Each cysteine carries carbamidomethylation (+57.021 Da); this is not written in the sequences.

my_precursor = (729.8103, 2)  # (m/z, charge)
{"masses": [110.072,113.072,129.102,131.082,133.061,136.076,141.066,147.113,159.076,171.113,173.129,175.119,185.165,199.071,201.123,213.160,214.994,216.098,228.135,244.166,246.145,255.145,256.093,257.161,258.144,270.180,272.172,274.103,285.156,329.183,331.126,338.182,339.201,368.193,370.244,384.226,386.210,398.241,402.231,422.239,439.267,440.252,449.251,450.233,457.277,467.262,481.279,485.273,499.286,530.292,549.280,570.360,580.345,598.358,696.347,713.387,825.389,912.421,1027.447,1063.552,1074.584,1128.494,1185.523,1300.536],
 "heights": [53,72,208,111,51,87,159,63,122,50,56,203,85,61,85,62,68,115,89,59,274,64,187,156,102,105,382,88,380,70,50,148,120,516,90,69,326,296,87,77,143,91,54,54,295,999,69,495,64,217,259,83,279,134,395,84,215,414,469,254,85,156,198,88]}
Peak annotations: 175.119 [y1 +R] | 272.172 [y2 +P] | 386.210 [y3 +N] | 549.280 [y4 +Y] | 696.347 [y5 +F] | 825.389 [y6 +E] | 912.421 [y7 +S] | 1027.447 [y8 +D] | 1128.494 [y9 +T] | 1185.523 [y10 +G] | 1300.536 [y11 +N(+0.98)] | 159.076 [b2 +GT] | 274.103 [b3 +N(+0.98)] | 331.126 [b4 +G] | 255.145 [y2-NH3] | 141.066 [b2-H2O] | 256.093 [b3-H2O] | 131.082 [a2] | 136.076 [imm(Y)]
Putative peptide: GTN(+0.98)GTDSEFYNPR (confidence 0.99)
PTMs: deamidation on N3
Theoretical neutral mass: 1457.6059 Da
Bond coverage: 11 of 12
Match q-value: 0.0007
Species: Brachypodium distachyon
Measured neutral mass: 1457.606 Da
Order not shown by the fragments: G1-T2

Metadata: Sampled organism(s): Brachypodium distachyon. Enzyme: trypsin. Instrument: Q Exactive HF. Note that fragments of known charge are reported as if singly charged.